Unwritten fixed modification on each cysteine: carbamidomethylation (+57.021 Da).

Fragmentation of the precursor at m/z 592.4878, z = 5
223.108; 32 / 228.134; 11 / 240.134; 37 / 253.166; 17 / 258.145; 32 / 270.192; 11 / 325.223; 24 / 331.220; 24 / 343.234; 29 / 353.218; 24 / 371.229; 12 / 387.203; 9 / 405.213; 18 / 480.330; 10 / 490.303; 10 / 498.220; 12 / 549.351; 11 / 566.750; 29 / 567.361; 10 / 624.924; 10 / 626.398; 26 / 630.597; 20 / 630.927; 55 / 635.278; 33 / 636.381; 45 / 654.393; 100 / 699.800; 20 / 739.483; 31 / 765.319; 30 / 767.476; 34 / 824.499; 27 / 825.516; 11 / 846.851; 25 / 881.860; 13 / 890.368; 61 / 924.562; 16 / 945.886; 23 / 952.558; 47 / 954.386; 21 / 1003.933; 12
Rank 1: IRPISSIGQVQSYMEHHCSNSTDRR, probability 99%
Formula: C121H196N42O41S2
Monoisotopic mass: 2957.3985 Da
Matched intensity: 73%
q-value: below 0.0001
Order not fixed by the main ion series: I1-R2, P3-I4, V10-Q11, C18-D23
Labelled peaks:
223.108; 32 unknown / 228.134; 11 int. QV / 240.134; 37 int. SIG-H2O / 253.166; 17 b2-NH3 / 258.145; 32 int. SIG / 270.192; 11 b2 / 325.223; 24 unknown / 331.220; 24 y2 / 343.234; 29 unknown / 353.218; 24 unknown / 371.229; 12 unknown / 387.203; 9 unknown / 405.213; 18 unknown / 480.330; 10 b4 / 490.303; 10 unknown / 498.220; 12 y8^2 / 549.351; 11 b5-H2O / 566.750; 29 y9^2 / 567.361; 10 b5 / 624.924; 10 unknown / 626.398; 26 a6 / 630.597; 20 unknown / 630.927; 55 unknown / 635.278; 33 y10^2 / 636.381; 45 b6-H2O / 654.393; 100 b6 / 699.800; 20 y11^2 / 739.483; 31 a7 / 765.319; 30 y12^2 / 767.476; 34 b7 / 824.499; 27 b8 / 825.516; 11 unknown / 846.851; 25 y13^2 / 881.860; 13 y14-NH3^2 / 890.368; 61 y14^2 / 924.562; 16 a9 / 945.886; 23 y15-NH3^2 / 952.558; 47 b9 / 954.386; 21 unknown / 1003.933; 12 y16^2

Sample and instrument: This sample is of Ovis aries origin. The sample: strain: hair sheep. Protease used: trypsin. Which instrument? Q Exactive Plus.